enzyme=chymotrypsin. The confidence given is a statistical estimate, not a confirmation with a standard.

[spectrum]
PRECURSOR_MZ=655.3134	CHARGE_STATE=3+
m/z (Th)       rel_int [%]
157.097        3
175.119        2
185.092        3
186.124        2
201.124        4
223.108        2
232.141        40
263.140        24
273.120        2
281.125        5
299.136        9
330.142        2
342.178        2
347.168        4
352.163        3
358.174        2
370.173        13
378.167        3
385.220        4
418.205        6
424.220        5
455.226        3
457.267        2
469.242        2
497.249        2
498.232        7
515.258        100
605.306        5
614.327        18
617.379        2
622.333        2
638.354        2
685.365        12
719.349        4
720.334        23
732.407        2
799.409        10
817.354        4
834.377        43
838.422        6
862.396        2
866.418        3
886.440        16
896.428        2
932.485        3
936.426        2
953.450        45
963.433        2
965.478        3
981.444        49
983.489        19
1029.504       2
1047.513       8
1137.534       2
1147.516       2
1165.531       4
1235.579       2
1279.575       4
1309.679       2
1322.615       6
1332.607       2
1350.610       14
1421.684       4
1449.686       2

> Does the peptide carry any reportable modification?
No.

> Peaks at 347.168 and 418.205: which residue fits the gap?
For a gap of 71.037, the match is alanine (A), with residue mass 71.037.

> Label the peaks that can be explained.
ion	m/z
y(5)	515.26
b(8)	981.44
a(8)	953.45
b(7)	834.38
y(2)	232.14
b(6)	720.33
y(10)	983.49
y(6)	614.33
y(9)	886.44
b(12)	1350.61
internal-PSNA	370.17
y(7)	685.37
y(8)	799.41
internal-PSN	299.14
y(5)-NH3	498.23
a(12)	1322.62
y(4)	418.21
b(5)	605.31
internal-PSN-H2O	281.13
b(3)	385.22
b(10)	1165.53
a(2)	201.12
b(7)-NH3	817.35
a(13)	1421.68
b(11)	1279.58
y(3)	347.17
internal-PS	185.09
internal-PS-CO	157.10
y(10)-H2O	965.48
a(10)	1137.53
y(1)	175.12
b(8)-H2O	963.43
internal-PSNAV	469.24
b(10)-H2O	1147.52
y(3)-NH3	330.14
internal-SNA	273.12
b(13)	1449.69
y(5)-H2O	497.25
b(12)-H2O	1332.61

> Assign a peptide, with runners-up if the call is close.
  DLRYGDNFPSNAVPADGR | 99%

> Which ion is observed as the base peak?
The ion y(5) gives the peak at m/z 515.258; it corresponds to the last 5 residues (PADGR), charge 1+.